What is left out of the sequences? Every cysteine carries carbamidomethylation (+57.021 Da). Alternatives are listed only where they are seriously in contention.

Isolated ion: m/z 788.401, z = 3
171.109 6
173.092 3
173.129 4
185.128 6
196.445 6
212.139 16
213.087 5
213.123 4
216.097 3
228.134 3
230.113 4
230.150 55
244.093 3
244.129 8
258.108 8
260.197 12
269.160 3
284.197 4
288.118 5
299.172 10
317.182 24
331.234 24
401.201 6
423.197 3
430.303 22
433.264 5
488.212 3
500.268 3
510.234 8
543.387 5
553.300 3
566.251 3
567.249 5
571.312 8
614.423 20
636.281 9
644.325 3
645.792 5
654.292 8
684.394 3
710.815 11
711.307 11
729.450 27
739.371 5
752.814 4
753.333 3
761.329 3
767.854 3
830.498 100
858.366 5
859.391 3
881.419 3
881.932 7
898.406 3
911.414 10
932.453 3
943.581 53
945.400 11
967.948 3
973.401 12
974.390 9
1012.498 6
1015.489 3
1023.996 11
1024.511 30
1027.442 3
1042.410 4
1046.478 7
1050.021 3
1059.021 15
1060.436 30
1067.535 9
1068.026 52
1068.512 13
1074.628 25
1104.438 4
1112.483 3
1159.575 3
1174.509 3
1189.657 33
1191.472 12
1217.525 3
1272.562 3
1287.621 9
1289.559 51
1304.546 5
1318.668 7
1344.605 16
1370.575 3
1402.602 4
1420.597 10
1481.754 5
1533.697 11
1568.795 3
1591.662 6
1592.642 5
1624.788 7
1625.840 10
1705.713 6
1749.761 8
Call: TKSPSTHGSYQDMITDAIVALK (99%)
Modified residues: none | Formula: C102H167N27O35S | Cleavages seen: 14 of 21 | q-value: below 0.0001 | Order not fixed by the main ion series: T1-K2, P4-H7, G8-Y10, L21-K22
Labelled peaks:
260.197: y2
331.234: y3
430.303: y4
543.387: y5
614.423: y6
729.450: y7
830.498: y8
943.581: y9
1074.628: y10
1189.657: y11
1067.535: y20 2+
230.150: b2
317.182: b3
739.371: b7
1046.478: b10
710.815: b13 2+
1533.697: b14
1749.761: b16
1015.489: y19-NH3 2+
1059.021: y20-NH3 2+
212.139: b2-H2O
213.123: b2-NH3
299.172: b3-H2O
1272.562: b12-NH3
636.281: b12-H2O 2+
1402.602: b13-H2O
185.128: int AI
216.097: int QD-CO
244.093: int QD
284.197: int AIV
288.118: int TDA
401.201: int ITDA
423.197: int PSTH
567.249: int PSTHGS

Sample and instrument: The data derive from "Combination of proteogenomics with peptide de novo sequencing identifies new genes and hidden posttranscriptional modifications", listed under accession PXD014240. Taxonomy: Sordaria macrospora. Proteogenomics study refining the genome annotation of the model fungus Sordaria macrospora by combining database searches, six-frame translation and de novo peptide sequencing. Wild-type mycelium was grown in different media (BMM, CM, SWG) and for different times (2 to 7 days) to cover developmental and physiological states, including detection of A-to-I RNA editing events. Sample details: strain: R19027 (wild type); genotype: wild type; genome: PRJNA391581; material: mycelium; time: 7 days; medium: BMM liquid medium; method: trypsin digestion, pH 8. Proteins were digested with trypsin.